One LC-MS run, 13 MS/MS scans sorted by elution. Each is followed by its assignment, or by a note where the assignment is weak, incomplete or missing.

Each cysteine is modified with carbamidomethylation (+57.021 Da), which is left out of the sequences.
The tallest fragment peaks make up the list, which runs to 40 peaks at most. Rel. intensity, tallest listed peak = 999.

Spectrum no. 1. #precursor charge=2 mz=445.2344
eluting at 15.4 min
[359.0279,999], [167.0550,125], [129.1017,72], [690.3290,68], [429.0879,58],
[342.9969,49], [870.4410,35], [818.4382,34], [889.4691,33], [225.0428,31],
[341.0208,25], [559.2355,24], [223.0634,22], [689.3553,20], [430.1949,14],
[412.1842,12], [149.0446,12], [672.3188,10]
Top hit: AKGDKEEL
ID confidence: very likely, 85%
Theoretical neutral mass: 888.4553 Da
Bond coverage: 2 of 7
Fragment ions: 672.3188 is y6-H2O+, 690.3290 is y6+, 818.4382 is y7+

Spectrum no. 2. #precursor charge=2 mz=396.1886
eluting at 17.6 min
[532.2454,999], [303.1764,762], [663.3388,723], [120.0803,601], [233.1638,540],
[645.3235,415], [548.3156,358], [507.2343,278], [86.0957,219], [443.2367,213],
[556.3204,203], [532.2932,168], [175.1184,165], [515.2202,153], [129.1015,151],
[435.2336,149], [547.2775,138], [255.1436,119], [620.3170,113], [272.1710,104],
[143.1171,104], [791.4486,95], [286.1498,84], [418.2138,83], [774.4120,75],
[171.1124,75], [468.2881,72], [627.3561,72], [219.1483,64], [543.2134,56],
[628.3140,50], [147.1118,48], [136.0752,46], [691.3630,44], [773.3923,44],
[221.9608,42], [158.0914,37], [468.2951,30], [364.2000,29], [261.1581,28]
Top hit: DGSPM[+15.9949]LR
ID confidence: toss-up, 50%
Fragment ions: 86.0957 is immonium L/I, 158.0914 is y1-NH3+, 175.1184 is y1+, 418.2138 is y3-NH3+, 435.2336 is y3+, 468.2951 is y4-CH4SO+, 532.2932 is y4+

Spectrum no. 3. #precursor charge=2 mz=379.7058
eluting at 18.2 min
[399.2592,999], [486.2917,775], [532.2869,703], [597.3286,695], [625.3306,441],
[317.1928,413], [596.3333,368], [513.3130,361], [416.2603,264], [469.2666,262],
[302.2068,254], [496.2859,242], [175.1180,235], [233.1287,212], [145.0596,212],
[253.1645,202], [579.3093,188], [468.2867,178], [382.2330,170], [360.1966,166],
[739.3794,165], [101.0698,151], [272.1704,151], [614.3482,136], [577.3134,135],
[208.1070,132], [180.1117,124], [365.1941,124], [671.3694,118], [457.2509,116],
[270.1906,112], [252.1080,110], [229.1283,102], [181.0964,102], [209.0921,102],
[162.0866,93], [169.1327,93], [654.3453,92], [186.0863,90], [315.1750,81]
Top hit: QPTANAR picked at isotope +1
ID confidence: toss-up, 40%
Competing matches: QSGLPEK (long shot, 10%)
Fragment ions, taking the likeliest candidate: 101.0698 is a1+, 175.1180 is y1+, 208.1070 is b2-H2O+, 209.0921 is b2-NH3+, 229.1283 is y2-NH3+, 315.1750 is y6++, 360.1966 is y3+, 532.2869 is y5+

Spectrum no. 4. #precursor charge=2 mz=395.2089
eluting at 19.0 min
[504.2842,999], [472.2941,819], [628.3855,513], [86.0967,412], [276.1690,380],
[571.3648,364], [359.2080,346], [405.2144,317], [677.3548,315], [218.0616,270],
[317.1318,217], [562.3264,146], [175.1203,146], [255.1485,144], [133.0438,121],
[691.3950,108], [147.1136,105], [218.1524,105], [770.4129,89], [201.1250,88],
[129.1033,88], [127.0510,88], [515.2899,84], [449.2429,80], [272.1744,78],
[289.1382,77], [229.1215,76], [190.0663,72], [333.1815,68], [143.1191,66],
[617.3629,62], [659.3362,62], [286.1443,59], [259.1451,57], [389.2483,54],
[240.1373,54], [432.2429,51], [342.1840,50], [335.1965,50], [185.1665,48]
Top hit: DGIVETR
ID confidence: very likely, 85%
Theoretical neutral mass: 788.4028 Da
Bond coverage: 5 of 6
Fragment ions: 86.0967 is immonium L/I, 175.1203 is y1+, 259.1451 is y2-NH3+, 276.1690 is y2+, 286.1443 is b3+, 405.2144 is y3+, 504.2842 is y4+, 617.3629 is y5+

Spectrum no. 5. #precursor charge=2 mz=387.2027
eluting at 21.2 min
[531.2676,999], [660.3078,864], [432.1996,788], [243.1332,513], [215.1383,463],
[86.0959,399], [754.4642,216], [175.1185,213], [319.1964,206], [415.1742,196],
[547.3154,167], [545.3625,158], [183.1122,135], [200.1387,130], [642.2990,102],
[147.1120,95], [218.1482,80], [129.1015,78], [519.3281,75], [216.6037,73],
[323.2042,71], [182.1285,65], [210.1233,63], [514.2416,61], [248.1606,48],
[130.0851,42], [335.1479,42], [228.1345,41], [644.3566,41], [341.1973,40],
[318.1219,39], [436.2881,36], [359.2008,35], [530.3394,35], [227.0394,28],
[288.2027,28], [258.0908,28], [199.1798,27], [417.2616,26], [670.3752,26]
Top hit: no confident match

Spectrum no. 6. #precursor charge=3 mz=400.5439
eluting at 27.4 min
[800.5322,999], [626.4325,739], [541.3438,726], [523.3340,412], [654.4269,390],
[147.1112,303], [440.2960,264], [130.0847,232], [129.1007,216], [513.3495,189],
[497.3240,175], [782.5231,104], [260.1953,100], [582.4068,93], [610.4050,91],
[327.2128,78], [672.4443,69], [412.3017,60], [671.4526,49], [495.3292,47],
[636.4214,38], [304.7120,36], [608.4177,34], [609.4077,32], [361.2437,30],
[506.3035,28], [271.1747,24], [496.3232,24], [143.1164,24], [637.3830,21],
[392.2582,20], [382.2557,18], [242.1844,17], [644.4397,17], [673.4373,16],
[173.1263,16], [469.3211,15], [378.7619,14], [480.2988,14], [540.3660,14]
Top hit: none found

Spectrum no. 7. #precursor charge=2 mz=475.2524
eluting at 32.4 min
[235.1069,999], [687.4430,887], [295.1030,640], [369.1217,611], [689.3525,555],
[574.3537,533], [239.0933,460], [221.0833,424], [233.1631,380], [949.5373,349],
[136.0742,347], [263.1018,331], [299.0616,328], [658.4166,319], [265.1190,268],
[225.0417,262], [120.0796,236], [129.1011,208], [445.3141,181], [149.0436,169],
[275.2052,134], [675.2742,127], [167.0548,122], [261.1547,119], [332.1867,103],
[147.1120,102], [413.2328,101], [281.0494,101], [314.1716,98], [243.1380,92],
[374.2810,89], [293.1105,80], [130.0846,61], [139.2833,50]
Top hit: FIELDANK
ID confidence: likely, 65%
Fragment ions: 120.0796 is immonium F, 129.1011 is y1-H2O+, 130.0846 is y1-NH3+, 147.1120 is y1+, 233.1631 is a2+, 261.1547 is b2+, 332.1867 is y3+, 689.3525 is b6+

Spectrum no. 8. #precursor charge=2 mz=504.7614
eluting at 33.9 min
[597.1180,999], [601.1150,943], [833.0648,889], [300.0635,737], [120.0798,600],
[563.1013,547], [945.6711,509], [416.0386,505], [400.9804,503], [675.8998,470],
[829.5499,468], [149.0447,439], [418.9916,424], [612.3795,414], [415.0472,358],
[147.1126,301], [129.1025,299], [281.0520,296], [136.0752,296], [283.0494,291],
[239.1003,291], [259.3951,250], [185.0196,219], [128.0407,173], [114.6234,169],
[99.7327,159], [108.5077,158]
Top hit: no reliable match

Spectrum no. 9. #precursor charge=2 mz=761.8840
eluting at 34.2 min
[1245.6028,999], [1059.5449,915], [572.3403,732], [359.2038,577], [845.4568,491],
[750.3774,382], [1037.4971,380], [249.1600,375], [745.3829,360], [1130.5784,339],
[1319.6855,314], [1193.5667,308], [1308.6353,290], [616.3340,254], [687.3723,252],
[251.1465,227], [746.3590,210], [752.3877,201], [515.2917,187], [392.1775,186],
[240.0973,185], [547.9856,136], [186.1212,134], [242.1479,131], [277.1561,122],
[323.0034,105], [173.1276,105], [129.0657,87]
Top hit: unidentified

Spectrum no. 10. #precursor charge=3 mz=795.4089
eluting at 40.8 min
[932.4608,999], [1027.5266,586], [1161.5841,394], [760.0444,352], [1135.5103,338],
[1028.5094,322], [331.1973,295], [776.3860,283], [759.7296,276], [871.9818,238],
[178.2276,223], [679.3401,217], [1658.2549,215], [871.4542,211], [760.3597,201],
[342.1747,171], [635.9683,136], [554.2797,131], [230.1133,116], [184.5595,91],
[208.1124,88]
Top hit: unknown

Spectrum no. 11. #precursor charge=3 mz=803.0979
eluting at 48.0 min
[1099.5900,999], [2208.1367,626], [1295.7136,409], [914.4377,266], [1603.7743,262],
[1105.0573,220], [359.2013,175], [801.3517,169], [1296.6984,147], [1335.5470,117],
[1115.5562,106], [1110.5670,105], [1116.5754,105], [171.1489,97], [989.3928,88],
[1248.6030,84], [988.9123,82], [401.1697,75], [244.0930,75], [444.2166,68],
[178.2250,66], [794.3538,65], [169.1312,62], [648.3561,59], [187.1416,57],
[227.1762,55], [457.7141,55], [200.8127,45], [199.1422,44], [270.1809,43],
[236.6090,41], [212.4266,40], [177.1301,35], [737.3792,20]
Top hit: VVPAEEVM[+15.9949]QIPVPVEVEKPSSK
ID confidence: toss-up, 60%
Fragment ions: 171.1489 is a2+, 199.1422 is b2+, 648.3561 is y12++, 1099.5900 is y10+, 1105.0573 is y20++, 1295.7136 is y12+

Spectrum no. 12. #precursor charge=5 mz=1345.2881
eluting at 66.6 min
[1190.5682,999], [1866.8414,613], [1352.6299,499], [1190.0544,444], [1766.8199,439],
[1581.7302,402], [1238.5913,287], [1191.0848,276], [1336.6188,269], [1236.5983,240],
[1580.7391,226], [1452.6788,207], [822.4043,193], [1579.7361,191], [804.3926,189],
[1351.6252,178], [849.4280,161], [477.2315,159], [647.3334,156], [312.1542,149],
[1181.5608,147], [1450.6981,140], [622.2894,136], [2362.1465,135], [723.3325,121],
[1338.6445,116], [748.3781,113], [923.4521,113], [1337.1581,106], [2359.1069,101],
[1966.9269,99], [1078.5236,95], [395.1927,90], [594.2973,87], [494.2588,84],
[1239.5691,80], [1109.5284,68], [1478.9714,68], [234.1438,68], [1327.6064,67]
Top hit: unidentified

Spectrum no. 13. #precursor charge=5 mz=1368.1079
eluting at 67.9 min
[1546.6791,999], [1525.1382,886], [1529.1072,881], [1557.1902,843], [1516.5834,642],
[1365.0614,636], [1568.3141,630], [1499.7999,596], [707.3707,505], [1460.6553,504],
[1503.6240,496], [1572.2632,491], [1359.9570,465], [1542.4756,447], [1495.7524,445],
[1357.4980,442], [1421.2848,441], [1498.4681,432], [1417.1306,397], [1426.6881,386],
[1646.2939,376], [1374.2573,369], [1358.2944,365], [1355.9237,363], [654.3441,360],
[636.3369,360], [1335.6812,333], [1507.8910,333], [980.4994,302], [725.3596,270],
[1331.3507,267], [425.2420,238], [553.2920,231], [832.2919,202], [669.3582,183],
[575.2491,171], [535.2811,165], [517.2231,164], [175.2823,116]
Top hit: no confident match

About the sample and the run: The sample analysed here came from Drosophila melanogaster. Affinity purification coupled to mass spectrometry was used to identify proteins associated with four Polycomb Response Element DNA-binding factors (Combgap, Psq, Zeste and Adf1) in Drosophila. Nuclear extracts from S2 cells were immunoprecipitated with polyclonal antibodies against each factor or with non-immune rabbit IgG as a control, each in triplicate. The sample: strain: S2 cells; material: nuclear extract; extract: immunoprecipitation eluate. The proteins were cleaved with trypsin. Recorded on Orbitrap Fusion Lumos.